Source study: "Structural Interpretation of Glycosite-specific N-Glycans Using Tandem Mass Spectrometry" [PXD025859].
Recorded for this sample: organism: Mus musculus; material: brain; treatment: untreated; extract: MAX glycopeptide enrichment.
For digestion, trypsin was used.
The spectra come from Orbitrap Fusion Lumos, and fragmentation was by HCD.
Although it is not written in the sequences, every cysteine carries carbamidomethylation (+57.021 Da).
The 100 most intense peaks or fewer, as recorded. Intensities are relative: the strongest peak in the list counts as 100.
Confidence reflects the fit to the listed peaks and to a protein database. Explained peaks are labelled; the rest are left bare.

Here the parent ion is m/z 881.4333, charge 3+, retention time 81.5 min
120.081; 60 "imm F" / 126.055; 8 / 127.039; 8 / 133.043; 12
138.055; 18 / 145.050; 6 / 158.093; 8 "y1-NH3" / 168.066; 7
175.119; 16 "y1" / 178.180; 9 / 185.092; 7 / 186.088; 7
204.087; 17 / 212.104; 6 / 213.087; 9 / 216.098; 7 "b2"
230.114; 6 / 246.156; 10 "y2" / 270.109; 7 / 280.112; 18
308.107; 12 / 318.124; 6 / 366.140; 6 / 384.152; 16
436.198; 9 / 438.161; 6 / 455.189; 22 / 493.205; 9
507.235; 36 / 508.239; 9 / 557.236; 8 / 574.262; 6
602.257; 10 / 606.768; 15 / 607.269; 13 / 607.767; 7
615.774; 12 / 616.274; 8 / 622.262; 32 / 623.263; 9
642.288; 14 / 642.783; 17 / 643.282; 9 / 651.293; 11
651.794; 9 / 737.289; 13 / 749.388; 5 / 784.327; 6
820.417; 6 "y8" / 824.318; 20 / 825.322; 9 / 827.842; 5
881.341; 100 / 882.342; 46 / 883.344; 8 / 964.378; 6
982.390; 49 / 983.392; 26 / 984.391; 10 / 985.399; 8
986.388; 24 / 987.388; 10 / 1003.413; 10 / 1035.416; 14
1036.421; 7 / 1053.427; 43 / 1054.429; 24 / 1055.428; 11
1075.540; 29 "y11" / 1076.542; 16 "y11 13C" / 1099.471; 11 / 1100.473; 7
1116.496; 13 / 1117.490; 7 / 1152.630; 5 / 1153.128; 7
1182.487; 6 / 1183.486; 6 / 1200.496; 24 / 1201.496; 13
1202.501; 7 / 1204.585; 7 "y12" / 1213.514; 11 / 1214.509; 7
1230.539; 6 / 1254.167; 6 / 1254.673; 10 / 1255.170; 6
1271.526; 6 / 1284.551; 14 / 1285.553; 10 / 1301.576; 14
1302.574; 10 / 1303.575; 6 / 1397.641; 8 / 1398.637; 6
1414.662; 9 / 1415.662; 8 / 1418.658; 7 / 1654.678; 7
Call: SQMEFSISSLSIQEPSAATVTSDAR - high, 90%
Modifications: none
Explained intensity: 12%
Bond coverage: 6 of 24
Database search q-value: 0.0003
From protein: Uncharacterized protein C1orf198 homolog (Q8C3W1)
Neutral mass: 2641.278 Da
Residues whose order the peaks leave open: S1-Q2, M3-Q13, P15-A17, A18-D23